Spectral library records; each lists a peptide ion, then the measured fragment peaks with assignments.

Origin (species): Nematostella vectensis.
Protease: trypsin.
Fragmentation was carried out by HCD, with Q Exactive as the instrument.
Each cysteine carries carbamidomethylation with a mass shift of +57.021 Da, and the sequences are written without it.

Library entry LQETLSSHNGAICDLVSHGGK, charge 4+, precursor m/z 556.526
[158.100,27.3] [183.149,16.7] [185.092,4.8] [187.144,5.2] [203.103,2.7] [203.121,63.0] [208.097,6.1] [211.109,4.4]
[211.144,4.7] [213.087,4.9] [215.139,4.9] [225.098,5.2] [225.123,10.0] [b2-NH3] [228.134,10.2] [231.117,14.1] [242.150,16.5] [b2]
[260.197,7.2] [261.156,13.1] [y3] [276.064,9.7] [398.216,11.2] [y4] [440.214,7.6] [b8-NH3^2+] [469.206,4.8] [479.572,57.1] [485.247,34.2] [y5]
[486.731,8.3] [y9^2+] [499.252,16.8] [507.727,4.7] [510.292,8.1] [517.251,4.1] [547.267,5.4] [575.261,8.1] [584.315,30.2] [y6]
[589.260,4.3] [610.791,22.9] [613.786,21.7] [646.307,2.8] [655.312,7.3] [y13-H2O^2+] [670.327,19.8] [697.399,10.7] [y7] [698.312,3.1]
[698.663,6.9] [705.349,4.7] [709.845,4.5] [710.345,6.4] [718.853,100.0] [720.349,7.3] [812.427,15.8] [y8] [819.882,10.8] [y16^2+]
[868.435,2.8] [876.426,4.4] [y17^2+] [879.399,9.6] [897.411,5.9] [927.417,9.2] [942.373,2.7] [972.460,17.7] [y9] [992.472,5.0] [b9-H2O]
[1008.439,7.1] [1010.488,2.5] [b9] [1014.453,2.7] [1022.465,4.3] [1080.459,4.1] [1123.521,2.5] [1177.510,10.0] [1290.591,6.8]
Assignment confidence: 99%

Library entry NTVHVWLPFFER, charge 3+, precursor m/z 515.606
[110.072,17.0] [imm(H)] [119.049,2.0] [120.081,27.8] [imm(F)] [124.824,1.6] [129.066,2.5] [129.102,11.1] [130.065,19.7] [130.086,3.7]
[136.076,25.2] [143.081,3.0] [147.112,2.8] [159.092,17.7] [imm(W)] [165.103,2.0] [171.076,4.0] [173.128,7.9] [175.119,27.6] [y1]
[187.087,3.8] [188.103,2.5] [a2] [199.181,1.9] [209.140,4.9] [internal VH-CO] [217.133,15.0] [internal PF-CO] [237.134,13.7] [internal VH] [245.130,9.5] [internal PF] [249.160,4.8]
[253.441,2.6] [265.987,2.0] [266.158,2.3] [297.155,2.4] [b3-H2O] [315.163,2.7] [b3] [327.133,2.0] [336.205,2.5] [internal VHV] [338.180,2.0] [internal TVH]
[347.183,3.7] [348.179,48.3] [y5^2+] [355.193,3.4] [360.184,4.9] [b6-H2O^2+] [360.680,7.5] [b6-NH3^2+] [434.208,7.5] [b4-H2O] [435.202,2.5] [b4-NH3] [437.256,4.0]
[451.229,34.1] [y3] [458.900,2.2] [509.249,2.3] [523.299,3.3] [a5] [534.271,4.3] [b5-NH3] [543.316,2.2] [551.293,28.7] [b5] [598.297,41.9] [y4]
[678.332,3.2] [y5-NH3] [695.350,100.0] [y5] [697.347,3.7] [719.367,3.1] [b6-H2O] [720.355,9.0] [b6-NH3] [737.374,18.0] [b6] [808.435,3.7] [y6] [850.465,8.3] [b7]
[994.510,4.2] [y7] [1093.589,3.1] [y8]
Assignment confidence: 99%

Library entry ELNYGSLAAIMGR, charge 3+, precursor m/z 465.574
[97.936,10.1] [104.053,5.6] [imm(M)] [115.087,10.1] [internal AA-CO] [120.081,74.5] [121.954,5.3] [125.664,5.2] [129.102,10.4] [136.076,40.4] [imm(Y)]
[139.979,4.9] [143.081,10.5] [internal AA] [147.113,7.4] [157.133,28.6] [158.092,7.1] [y1-NH3] [163.086,34.8] [172.096,81.2] [175.119,25.5] [y1]
[190.107,11.5] [191.083,10.7] [197.128,22.2] [209.958,5.0] [215.114,11.2] [y2-NH3] [215.138,11.6] [a2] [217.137,8.0] [218.149,8.7]
[219.080,45.3] [225.122,7.3] [b2-H2O] [228.133,5.3] [internal LN] [232.141,37.0] [y2] [235.106,7.7] [238.636,10.1] [y4^2+] [240.134,5.7] [250.116,11.0] [internal NY-CO]
[278.113,6.8] [internal NY] [316.870,5.6] [339.164,27.5] [b3-H2O] [353.274,5.8] [361.022,7.1] [363.180,100.0] [y3] [366.148,10.7] [381.212,11.0]
[415.719,7.7] [448.217,10.7] [internal LNYG] [476.264,70.1] [y4] [478.265,6.7] [502.230,9.0] [b4-H2O] [512.255,11.8] [547.302,96.4] [y5] [618.339,55.3] [y6]
[625.335,9.9] [646.285,6.4] [b6-H2O] [664.292,8.3] [b6] [740.367,12.4] [741.352,10.2] [795.710,6.3] [830.965,7.1] [831.420,6.3]
Assignment confidence: 99%

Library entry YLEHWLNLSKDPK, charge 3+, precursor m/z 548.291
[120.081,4.6] [129.102,42.5] [y1-H2O] [130.086,10.0] [y1-NH3] [136.076,33.1] [imm(Y)] [139.086,5.3] [147.113,25.6] [y1] [157.061,3.7] [159.092,4.0] [imm(W)]
[183.113,3.1] [183.149,8.5] [199.107,3.8] [209.128,3.0] [211.107,3.4] [215.139,5.9] [216.134,8.6] [internal SK] [226.118,4.0]
[226.155,22.0] [y2-H2O] [228.134,7.4] [internal LN] [244.166,100.0] [y2] [249.098,3.8] [internal EH-H2O] [249.160,25.3] [a2] [267.109,6.8] [internal EH] [277.155,7.6] [b2] [313.151,2.7] [internal SKD-H2O]
[331.162,7.2] [internal SKD] [343.160,4.1] [378.226,8.8] [444.247,3.9] [internal LSKD] [462.270,9.1] [472.704,2.8] [473.203,3.5] [480.248,3.8]
[497.761,5.0] [515.261,3.0] [a4] [543.258,6.1] [b4] [553.276,3.2] [558.288,4.1] [562.281,2.8] [574.322,5.2] [y5] [614.300,4.6]
[614.800,8.1] [619.329,3.4] [y10^2+] [658.392,6.6] [671.366,6.1] [671.843,3.0] [682.421,2.9] [687.414,4.7] [y6] [691.348,4.3] [b11-H2O^2+]
[691.847,4.7] [b11-NH3^2+] [700.353,30.6] [b11^2+] [701.348,7.5] [729.334,7.6] [b5] [755.443,21.6] [807.341,3.2] [842.421,6.2] [b6] [852.529,3.2]
[857.453,6.7] [870.476,2.9] [956.459,7.0] [b7] [994.505,3.0] [1069.542,5.5] [b8] [1105.539,2.8] [1123.557,3.8] [1157.580,2.9]
Assignment confidence: 99%